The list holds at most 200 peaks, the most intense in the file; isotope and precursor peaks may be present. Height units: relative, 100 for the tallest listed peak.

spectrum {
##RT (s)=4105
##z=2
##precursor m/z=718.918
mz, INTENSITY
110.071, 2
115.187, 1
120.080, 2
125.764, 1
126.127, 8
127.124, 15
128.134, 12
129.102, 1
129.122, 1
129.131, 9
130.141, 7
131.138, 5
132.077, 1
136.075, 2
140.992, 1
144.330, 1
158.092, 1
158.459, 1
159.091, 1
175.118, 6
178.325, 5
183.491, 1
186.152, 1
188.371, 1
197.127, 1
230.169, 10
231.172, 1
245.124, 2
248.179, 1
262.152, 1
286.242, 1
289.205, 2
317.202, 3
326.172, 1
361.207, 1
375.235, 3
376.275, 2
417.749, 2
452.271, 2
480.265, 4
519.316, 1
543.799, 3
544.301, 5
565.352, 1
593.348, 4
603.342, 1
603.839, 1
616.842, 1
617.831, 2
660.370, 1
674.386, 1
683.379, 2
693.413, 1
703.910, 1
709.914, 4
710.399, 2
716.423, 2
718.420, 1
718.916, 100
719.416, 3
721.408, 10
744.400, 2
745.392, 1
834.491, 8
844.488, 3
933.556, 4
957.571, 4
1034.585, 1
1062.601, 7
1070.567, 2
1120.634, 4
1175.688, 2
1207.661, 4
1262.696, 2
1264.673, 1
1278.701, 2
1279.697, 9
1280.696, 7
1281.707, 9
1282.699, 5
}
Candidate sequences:
1) (+229.16)-SYLQLVEISR (99%)
Modifications: a TMT 6/10/11-plex tag on the N-terminus; Backbone bonds with an ion: 9 of 9; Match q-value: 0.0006; From protein: Alpha-2-HS-glycoprotein (AHSG, P12763); Location: 178-187; Protein's organism: Bos taurus; Precursor neutral mass: 1435.821 Da; Peptide ends: one end was not made by the enzyme; Residues whose order the peaks leave open: none
Marked peaks: y1 (175.118), y2 (262.152), y3 (375.235), y5 (603.342), y6 (716.423), y7 (844.488), y8 (957.571), y9 (1120.634), b1 (317.202), b2 (480.265), b3 (593.348), b4 (721.408), b5 (834.491), b6 (933.556), b7 (1062.601), b8 (1175.688), y1-17 (158.092), y2-17 (245.124), a1 (289.205), a2 (452.271), a3 (565.352), a4 (693.413), p-18^2 (709.914), p-17^2 (710.399), p^2 (718.916), imm Y (136.075), tag ion (230.169), reporter (126.127), reporter (127.124), reporter (128.134), reporter (129.131), reporter (130.141), reporter (131.138), tag ion iso1 (231.172), p^2 iso1 (719.416)

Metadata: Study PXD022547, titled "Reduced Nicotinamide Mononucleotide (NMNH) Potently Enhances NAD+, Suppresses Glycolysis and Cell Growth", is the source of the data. The origin of the sample is Homo sapiens. Conditions of this sample: material: cultured cells. Proteins were subjected to digestion with trypsin. The peptide ions were fragmented by HCD; the mass spectrometer was Orbitrap Fusion Lumos.